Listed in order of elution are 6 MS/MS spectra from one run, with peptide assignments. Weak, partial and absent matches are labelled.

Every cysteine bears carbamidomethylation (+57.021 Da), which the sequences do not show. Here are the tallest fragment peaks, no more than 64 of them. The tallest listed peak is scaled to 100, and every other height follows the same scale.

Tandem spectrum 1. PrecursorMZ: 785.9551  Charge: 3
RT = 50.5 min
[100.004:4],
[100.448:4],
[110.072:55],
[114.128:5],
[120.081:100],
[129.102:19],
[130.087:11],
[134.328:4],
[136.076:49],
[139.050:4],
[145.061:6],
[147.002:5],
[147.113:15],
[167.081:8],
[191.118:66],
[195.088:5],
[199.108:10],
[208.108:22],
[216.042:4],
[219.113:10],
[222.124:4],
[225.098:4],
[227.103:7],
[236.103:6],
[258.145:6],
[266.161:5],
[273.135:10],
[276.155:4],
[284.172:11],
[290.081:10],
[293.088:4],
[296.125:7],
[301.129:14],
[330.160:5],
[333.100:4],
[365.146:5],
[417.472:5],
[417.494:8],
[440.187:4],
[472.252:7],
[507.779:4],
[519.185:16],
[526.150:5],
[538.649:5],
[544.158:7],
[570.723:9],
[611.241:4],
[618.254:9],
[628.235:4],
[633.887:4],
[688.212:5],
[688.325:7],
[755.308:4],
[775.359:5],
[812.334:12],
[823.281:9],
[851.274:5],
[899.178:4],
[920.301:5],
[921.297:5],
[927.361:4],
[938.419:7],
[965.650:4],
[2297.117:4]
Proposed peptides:
1) HYY(ph)SGYSSS(ph)PEYSSESTHK (prob. 0.60)
2) HYY(ph)SGYS(ph)SSPEYSSESTHK (prob. 0.15)
3) HYY(ph)SGYSS(ph)SPEYSSESTHK (prob. 0.15)
Protein match: Protein phosphatase 1 regulatory subunit 29 (Elfn2, Q68FM6)
Position in protein: 753-771
Precursor neutral mass: 2354.843 Da
Annotation (best match): 147.11 = y1; 284.17 = y2; 472.25 = y4; 688.33 = y6; 775.36 = y7; 938.42 = y8; 301.13 = b2; 544.16 = b3; 688.21 = b5; 851.27 = b6; 129.10 = y1-H2O; 130.09 = y1-NH3; 266.16 = y2-H2O; 526.15 = b3-H2O; 920.30 = b7-H2O; 273.14 = a2; 823.28 = a6; 110.07 = H immonium; 136.08 = Y immonium; 216.04 = Y(ph) immonium; 921.30 = b7-H2O+i

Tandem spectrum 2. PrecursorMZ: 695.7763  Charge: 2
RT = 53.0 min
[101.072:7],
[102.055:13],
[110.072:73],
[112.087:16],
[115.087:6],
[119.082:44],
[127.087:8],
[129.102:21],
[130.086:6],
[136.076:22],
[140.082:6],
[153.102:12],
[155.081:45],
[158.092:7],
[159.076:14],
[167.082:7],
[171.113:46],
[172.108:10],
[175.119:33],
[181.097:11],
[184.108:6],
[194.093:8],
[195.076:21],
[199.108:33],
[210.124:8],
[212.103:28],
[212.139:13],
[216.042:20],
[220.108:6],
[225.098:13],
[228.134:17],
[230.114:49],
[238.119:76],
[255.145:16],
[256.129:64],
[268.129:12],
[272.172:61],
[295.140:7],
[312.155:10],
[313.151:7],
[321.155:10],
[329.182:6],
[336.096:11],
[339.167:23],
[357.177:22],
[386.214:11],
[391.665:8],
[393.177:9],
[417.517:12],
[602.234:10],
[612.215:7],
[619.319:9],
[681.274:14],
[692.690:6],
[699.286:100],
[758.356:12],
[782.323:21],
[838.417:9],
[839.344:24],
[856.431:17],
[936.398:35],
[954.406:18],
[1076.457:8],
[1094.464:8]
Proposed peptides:
1) TPGTPGT(ph)PSY(ph)PR (prob. 0.98)
Mass error: +1.0 ppm
Protein match: Microtubule-associated protein 2 (Map2, P20357)
Position in protein: 1617-1628
Precursor neutral mass: 1389.538 Da
Annotation: 175.12 = y1; 272.17 = y2; 602.23 = y4; 699.29 = y5; 199.11 = b2; 256.13 = b3; 357.18 = b4; 158.09 = y1-NH3; 255.15 = y2-NH3; 681.27 = y5-H2O; 782.32 = y6-H3PO4; 391.67 = y6-H3PO4^2; 839.34 = y7-H3PO4; 936.40 = y8-H3PO4; 1094.46 = y10-H3PO4; 181.10 = b2-H2O; 238.12 = b3-H2O; 339.17 = b4-H2O; 171.11 = a2; 228.13 = a3; 329.18 = a4; 127.09 = int PG-CO; 155.08 = int PG; 159.08 = int GT; 313.15 = int GTPG; 336.10 = int PGT(ph); 112.09 = R-NH3 immonium; 136.08 = Y immonium; 216.04 = Y(ph) immonium

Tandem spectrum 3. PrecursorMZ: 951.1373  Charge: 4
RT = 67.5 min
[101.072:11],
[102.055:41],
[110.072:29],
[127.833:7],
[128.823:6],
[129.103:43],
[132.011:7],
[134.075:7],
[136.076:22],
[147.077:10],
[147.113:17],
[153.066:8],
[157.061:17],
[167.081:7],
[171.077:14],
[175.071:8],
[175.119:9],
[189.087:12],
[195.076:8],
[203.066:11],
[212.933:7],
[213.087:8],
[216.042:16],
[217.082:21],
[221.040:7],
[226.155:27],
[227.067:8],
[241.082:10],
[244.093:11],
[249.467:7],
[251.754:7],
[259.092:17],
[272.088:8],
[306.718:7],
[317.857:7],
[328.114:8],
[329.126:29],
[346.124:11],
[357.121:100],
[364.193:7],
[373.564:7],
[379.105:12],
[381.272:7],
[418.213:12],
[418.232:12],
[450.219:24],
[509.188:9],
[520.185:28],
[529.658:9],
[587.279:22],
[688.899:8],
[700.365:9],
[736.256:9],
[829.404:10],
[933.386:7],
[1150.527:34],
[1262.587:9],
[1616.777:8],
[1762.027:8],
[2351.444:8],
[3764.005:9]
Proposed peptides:
1) IY(ph)YSEETSSDQGNEDEEEPKEASSSTELHSSEK (prob. 0.90)
Mass error: -0.5 ppm
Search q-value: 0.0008
Protein match: 1-phosphatidylinositol 4,5-bisphosphate phosphodiesterase gamma-1 (Plcg1, Q62077)
Position in protein: 517-549
Precursor neutral mass: 3800.520 Da
Annotation: 147.11 = y1; 450.22 = y4; 587.28 = y5; 700.37 = y6; 829.40 = y7; 1262.59 = y12; 1616.78 = y15; 357.12 = b2; 520.19 = b3; 736.26 = b5; 129.10 = y1-H2O; 329.13 = a2; 328.11 = int SEE-H2O; 346.12 = int SEE; 509.19 = int YSEE; 101.07 = Q immonium; 102.06 = E immonium; 110.07 = H immonium; 136.08 = Y immonium; 216.04 = Y(ph) immonium

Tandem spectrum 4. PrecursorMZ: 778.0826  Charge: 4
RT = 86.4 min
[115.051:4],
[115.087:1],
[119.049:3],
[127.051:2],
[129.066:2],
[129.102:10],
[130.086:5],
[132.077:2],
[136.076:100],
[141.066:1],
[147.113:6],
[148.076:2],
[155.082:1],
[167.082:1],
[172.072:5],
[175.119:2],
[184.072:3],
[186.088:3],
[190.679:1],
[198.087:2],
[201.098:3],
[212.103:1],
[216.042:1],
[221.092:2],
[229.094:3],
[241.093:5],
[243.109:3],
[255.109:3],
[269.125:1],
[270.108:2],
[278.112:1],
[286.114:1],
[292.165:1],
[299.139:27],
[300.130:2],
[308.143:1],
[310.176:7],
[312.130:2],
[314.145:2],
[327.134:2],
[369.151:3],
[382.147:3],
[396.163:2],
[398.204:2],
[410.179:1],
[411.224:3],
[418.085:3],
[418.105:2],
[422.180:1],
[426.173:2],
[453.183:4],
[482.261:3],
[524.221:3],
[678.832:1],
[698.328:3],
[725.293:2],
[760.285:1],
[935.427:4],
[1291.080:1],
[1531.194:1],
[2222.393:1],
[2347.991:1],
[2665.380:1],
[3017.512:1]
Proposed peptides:
1) YYGGGGGGGAAGGGSPGDKAEGRAS(ph)PLY(ph)ATYK (prob. 0.30)
2) YYGGGGGGGAAGGGS(ph)PGDKAEGRASPLY(ph)ATYK (prob. 0.25)
3) none of these (prob. 0.45)
Precursor neutral mass: 3108.301 Da
Annotation (best match): 147.11 = y1; 310.18 = y2; 411.22 = y3; 482.26 = y4; 725.29 = y5; 935.43 = y7; 327.13 = b2; 129.10 = y1-H2O; 130.09 = y1-NH3; 292.17 = y2-H2O; 299.14 = a2; 115.05 = int GG; 129.07 = int GA; 155.08 = int PG; 172.07 = int GGG; 186.09 = int GGA; 221.09 = int YG; 229.09 = int GGGG; 243.11 = int GGGA; 270.11 = int PGD; 278.11 = int YGG; 398.20 = int PGDK; 136.08 = Y immonium; 216.04 = Y(ph) immonium

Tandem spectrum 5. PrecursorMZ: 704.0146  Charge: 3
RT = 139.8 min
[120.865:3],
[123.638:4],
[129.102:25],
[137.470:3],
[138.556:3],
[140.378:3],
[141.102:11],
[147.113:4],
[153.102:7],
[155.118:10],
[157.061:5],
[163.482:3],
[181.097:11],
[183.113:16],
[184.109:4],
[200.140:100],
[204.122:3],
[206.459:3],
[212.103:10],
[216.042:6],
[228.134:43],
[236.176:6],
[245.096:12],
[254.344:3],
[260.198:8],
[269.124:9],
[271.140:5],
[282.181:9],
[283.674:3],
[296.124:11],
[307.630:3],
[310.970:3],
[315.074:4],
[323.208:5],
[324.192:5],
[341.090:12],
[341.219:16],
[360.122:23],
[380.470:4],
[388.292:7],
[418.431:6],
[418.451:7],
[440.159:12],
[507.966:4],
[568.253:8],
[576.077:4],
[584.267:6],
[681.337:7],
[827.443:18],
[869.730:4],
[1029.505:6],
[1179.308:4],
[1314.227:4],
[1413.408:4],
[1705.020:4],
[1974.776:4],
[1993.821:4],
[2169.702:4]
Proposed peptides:
1) NLIPM(ox)DPNGLSDPY(ph)VKLK (prob. 0.90)
Mass error: +0.1 ppm
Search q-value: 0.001
Precursor neutral mass: 2109.022 Da
Annotation: 147.11 = y1; 260.20 = y2; 388.29 = y3; 827.44 = y6; 1029.51 = y8; 228.13 = b2; 341.22 = b3; 129.10 = y1-H2O; 323.21 = b3-H2O; 324.19 = b3-NH3; 200.14 = a2; 269.12 = int PNG; 360.12 = int PM(ox)D; 440.16 = int PY(ph)V; 568.25 = int PY(ph)VK; 584.27 = int PNGLSD; 681.34 = int PY(ph)VKL; 216.04 = Y(ph) immonium

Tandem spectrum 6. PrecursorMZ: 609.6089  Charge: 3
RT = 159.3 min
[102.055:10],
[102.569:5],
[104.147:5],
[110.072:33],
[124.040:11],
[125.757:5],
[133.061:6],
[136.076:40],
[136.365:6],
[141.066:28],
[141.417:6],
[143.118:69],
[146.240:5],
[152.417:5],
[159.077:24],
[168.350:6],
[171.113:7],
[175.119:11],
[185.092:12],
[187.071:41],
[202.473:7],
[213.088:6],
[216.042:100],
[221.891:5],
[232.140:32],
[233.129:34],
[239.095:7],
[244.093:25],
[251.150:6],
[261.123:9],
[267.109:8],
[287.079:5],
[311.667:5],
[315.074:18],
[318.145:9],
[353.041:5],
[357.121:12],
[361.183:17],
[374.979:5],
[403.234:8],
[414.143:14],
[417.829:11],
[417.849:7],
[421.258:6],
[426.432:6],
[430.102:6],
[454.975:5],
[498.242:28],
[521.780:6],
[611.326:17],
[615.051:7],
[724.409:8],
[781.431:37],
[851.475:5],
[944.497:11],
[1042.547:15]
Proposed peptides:
1) GEGLY(ph)ADPYGLLHEGR (prob. 0.98)
Mass error: +0.7 ppm
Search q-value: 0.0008
Protein match: SRC kinase signaling inhibitor 1 (Srcin1, Q9QWI6)
Position in protein: 460-475
Precursor neutral mass: 1825.805 Da
Annotation: 175.12 = y1; 232.14 = y2; 361.18 = y3; 498.24 = y4; 611.33 = y5; 724.41 = y6; 781.43 = y7; 944.50 = y8; 187.07 = b2; 244.09 = b3; 159.08 = a2; 318.15 = int PYG; 414.14 = int GLY(ph); 421.26 = int GLLH; 430.10 = int Y(ph)AD; 102.06 = E immonium; 110.07 = H immonium; 136.08 = Y immonium; 216.04 = Y(ph) immonium

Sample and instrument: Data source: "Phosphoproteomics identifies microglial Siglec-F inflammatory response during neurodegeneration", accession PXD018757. The material is from Mus musculus. Recorded for this sample: method: TMT labelled, phosphopeptide enrichment, LC-MS/MS; extract: phosphotyrosine enrichment. Digestion protease: trypsin. Acquired with HCD fragmentation.